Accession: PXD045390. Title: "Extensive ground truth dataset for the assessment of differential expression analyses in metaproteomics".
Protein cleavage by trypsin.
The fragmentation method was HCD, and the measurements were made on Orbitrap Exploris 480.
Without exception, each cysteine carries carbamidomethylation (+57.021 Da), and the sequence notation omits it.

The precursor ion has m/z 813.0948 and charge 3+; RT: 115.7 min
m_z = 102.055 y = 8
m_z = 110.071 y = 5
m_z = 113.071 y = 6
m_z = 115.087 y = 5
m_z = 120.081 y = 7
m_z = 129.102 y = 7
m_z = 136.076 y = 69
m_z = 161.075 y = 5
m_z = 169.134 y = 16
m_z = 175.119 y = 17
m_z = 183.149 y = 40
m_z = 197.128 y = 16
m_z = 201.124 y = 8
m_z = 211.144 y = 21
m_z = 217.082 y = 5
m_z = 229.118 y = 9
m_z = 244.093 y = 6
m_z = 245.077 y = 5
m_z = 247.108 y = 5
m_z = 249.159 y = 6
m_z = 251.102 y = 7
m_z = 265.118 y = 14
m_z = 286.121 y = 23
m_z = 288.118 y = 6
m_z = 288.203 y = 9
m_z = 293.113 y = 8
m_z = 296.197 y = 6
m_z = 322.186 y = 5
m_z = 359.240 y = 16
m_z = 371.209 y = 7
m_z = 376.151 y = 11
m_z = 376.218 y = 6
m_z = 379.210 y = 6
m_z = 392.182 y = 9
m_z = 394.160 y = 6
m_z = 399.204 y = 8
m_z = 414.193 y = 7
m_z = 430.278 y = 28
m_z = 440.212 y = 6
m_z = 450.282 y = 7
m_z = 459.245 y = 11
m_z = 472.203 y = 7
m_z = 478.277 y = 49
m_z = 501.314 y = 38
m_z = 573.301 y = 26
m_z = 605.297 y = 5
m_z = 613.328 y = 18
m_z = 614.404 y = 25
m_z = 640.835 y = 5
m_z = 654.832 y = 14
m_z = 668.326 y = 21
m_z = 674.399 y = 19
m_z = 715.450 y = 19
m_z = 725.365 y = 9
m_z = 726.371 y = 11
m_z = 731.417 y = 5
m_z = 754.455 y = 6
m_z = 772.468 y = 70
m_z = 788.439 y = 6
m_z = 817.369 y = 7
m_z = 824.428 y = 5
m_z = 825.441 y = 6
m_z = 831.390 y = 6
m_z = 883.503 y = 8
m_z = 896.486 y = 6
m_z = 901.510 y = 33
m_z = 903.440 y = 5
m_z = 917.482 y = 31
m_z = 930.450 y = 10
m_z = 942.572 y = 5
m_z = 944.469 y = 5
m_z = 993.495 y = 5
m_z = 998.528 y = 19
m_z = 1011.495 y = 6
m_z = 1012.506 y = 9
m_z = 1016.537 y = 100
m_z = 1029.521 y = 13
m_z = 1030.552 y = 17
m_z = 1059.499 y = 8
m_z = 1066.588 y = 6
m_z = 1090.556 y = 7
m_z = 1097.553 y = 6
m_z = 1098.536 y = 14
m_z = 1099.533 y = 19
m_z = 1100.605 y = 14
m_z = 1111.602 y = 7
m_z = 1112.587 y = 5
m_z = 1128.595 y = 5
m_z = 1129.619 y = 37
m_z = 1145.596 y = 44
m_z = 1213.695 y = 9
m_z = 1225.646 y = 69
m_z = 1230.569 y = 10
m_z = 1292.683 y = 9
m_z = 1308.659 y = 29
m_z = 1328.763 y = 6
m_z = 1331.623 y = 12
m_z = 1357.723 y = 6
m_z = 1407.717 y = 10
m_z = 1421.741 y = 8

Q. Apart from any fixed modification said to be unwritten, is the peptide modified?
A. No modifications to list.

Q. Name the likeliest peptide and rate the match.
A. LAHGVPVGGELDYLDEGTLAAALR - very high

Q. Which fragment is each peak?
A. 102.06 is Imm-E | 110.07 is Imm-H | 136.08 is Imm-Y | 169.13 is int. VP-28 | 175.12 is y1 | 197.13 is int. VP | 201.12 is int. LD-28 | 217.08 is int. DE-28 | 229.12 is int. LD | 244.09 is int. GGE | 245.08 is int. DE | 288.12 is int. EGT | 288.20 is y2 | 296.20 is int. VPV | 322.19 is b3 | 359.24 is y3 | 379.21 is b4 | 392.18 is int. LDY | 430.28 is y4 | 440.21 is int. PVGGE | 450.28 is a5 | 459.25 is b10(2+) | 478.28 is b5 | 501.31 is y5 | 573.30 is b12(2+) | 614.40 is y6 | 654.83 is b13(2+) | 674.40 is b7 | 715.45 is y7 | 731.42 is b8 | 754.46 is y8-18 | 772.47 is y8 | 788.44 is b9 | 883.50 is y9-18 | 901.51 is y9 | 903.44 is b18-18(2+) | 917.48 is b10 | 998.53 is y10-18 | 1016.54 is y10 | 1111.60 is y11-18 | 1112.59 is y11-17 | 1129.62 is y11 | 1145.60 is b12 | 1292.68 is y12 | 1308.66 is b13 | 1407.72 is y13 | 1421.74 is b14
Likely also present: GMPIPVVITYYQDK, 2+, precursor 812.42. Ions: 286.12 is b3 | 399.20 is b4 | 817.37 is y6 | 930.45 is y7 | 1029.52 is y8 | 1128.60 is y9 | 1225.65 is y10